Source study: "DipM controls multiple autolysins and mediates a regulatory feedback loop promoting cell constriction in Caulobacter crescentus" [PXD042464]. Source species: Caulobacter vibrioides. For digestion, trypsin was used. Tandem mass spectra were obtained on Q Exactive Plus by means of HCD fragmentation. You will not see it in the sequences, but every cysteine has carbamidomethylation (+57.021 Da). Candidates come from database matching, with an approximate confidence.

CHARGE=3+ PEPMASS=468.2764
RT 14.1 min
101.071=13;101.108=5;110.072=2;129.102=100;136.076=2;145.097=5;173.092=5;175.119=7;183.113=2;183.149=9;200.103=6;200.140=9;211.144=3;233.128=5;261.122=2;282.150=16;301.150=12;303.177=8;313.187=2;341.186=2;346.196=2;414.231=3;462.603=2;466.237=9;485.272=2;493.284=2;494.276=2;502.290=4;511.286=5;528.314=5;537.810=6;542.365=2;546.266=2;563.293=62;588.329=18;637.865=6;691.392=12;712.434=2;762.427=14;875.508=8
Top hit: KVTAQLAKPYAGR (confidence 99%)
Modified residues: none
Chemical formula: C63H107N19O17
Mass error: -1.3 ppm
Matched intensity: 68%
Source protein: ATP synthase gamma chain (atpG, B8H5I1)
Location: 123-135
Neutral mass: 1401.807 Da
Order not shown by the fragments: A11-G12
Assignments:
| m/z | ion |
|---|---|
| 101.071 | immonium Q |
| 101.108 | a1 |
| 136.076 | immonium Y |
| 145.097 | int TA-CO |
| 173.092 | int TA |
| 175.119 | y1 |
| 200.103 | int AQ |
| 200.140 | int AK |
| 211.144 | b2-NH3 |
| 233.128 | int PY-CO |
| 261.122 | int PY |
| 282.150 | y5^2+ |
| 301.150 | int TAQ |
| 303.177 | y3 |
| 313.187 | int AQL |
| 346.196 | y6^2+ |
| 414.231 | int TAQL |
| 462.603 | p-NH3^3+ |
| 466.237 | y4 |
| 502.290 | y9^2+ |
| 511.286 | b5-NH3 |
| 528.314 | b5 |
| 537.810 | y10^2+ |
| 546.266 | y5-NH3 |
| 563.293 | y5 |
| 588.329 | y11^2+ |
| 637.865 | y12^2+ |
| 691.392 | y6 |
| 712.434 | b7 |
| 762.427 | y7 |
| 875.508 | y8 |